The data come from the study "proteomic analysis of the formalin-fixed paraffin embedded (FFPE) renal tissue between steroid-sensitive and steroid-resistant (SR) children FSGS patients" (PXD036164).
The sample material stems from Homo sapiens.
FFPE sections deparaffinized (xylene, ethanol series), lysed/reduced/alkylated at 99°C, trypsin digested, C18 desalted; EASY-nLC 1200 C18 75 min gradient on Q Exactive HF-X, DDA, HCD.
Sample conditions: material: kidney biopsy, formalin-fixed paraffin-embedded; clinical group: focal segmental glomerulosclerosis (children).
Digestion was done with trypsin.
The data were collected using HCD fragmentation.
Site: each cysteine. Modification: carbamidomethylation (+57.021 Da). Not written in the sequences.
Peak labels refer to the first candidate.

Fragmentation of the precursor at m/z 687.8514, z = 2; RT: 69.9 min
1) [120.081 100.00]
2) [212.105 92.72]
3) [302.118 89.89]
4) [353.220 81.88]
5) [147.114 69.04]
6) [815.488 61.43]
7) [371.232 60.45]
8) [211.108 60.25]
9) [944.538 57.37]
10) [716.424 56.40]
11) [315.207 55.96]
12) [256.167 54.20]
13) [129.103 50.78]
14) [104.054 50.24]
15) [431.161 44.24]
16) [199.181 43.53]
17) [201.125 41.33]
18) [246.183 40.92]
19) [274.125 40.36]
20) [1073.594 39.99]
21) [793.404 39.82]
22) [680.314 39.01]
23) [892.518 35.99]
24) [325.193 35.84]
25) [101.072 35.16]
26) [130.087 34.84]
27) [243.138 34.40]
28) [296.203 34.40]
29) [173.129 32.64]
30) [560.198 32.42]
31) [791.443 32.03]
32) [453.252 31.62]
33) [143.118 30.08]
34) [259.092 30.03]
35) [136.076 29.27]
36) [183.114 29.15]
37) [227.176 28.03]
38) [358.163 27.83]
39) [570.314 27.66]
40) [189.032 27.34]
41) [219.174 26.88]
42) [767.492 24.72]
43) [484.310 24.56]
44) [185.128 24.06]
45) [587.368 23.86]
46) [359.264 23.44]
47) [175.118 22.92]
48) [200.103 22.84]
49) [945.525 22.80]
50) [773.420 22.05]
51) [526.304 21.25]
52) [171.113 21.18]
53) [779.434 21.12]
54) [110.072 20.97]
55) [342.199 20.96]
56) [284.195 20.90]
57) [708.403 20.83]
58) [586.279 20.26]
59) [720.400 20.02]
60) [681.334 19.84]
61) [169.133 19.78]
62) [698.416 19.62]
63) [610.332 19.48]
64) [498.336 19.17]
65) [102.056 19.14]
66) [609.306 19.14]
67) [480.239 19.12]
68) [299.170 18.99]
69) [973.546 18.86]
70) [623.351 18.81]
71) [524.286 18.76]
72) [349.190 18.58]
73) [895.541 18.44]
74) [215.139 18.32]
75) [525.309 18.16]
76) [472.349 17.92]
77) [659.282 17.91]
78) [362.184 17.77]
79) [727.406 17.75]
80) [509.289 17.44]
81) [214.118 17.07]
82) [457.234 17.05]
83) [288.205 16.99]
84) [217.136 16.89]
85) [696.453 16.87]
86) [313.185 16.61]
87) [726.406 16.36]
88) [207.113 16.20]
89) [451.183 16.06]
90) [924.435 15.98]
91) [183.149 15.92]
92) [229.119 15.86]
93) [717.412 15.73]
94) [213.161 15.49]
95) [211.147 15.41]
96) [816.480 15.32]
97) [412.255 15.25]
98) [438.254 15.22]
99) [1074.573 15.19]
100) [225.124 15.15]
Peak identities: 147.11 = y1 | 246.18 = y2 | 359.26 = y3 | 472.35 = y4 | 587.37 = y5 | 716.42 = y6 | 815.49 = y7 | 944.54 = y8 | 189.03 = b1 | 302.12 = b2 | 431.16 = b3 | 560.20 = b4 | 659.28 = b5 | 129.10 = y1-18 | 130.09 = y1-17 | 698.42 = y6-18 | 274.13 = a2 | 358.16 = int EEV | 457.23 = int VEDL | 102.06 = imm. E
Likeliest peptide: [Formyl]-CLEEVEDLIVK 0.90
Mass error: +9.8 ppm
Matched intensity: 26%
Cleavages seen: 10 of 10
Order not shown by the fragments: none